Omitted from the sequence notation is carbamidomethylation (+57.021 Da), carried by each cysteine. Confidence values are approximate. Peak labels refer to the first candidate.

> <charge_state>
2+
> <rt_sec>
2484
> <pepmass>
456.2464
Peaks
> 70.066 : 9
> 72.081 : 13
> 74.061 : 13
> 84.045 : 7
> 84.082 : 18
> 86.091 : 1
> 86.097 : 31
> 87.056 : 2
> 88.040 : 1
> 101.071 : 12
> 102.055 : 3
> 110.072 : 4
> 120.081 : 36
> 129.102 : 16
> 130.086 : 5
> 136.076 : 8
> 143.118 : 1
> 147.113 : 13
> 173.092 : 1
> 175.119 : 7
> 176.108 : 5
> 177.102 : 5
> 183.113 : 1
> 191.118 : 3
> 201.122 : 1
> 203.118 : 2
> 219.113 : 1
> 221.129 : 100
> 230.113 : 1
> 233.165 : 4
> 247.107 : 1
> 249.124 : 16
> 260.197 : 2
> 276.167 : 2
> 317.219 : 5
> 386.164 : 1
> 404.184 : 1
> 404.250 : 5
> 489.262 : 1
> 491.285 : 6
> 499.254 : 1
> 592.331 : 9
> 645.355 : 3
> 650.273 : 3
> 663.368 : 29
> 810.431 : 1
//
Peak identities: 147.113 is y1, 260.197 is y2, 317.219 is y3, 404.250 is y4, 491.285 is y5, 592.331 is y6, 663.368 is y7, 810.431 is y8, 249.124 is b2, 129.102 is y1-H2O, 130.086 is y1-NH3, 645.355 is y7-H2O, 74.061 is a1, 221.129 is a2, 173.092 is AT internal, 191.118 is FA-CO internal, 219.113 is FA internal, 84.082 is imm K-NH3, 86.097 is imm L/I, 120.081 is imm F
Sequence: TFATSSGLK (confident)
Modified residues: none | Chemical formula: C40H66N10O14 | Theoretical neutral mass: 910.4760 Da | Measured neutral mass: 910.478 Da

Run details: Source species: Homo sapiens. Recorded for this sample: material: cell line; strain: COV318. The proteins had been digested by trypsin. The data were collected using HCD fragmentation.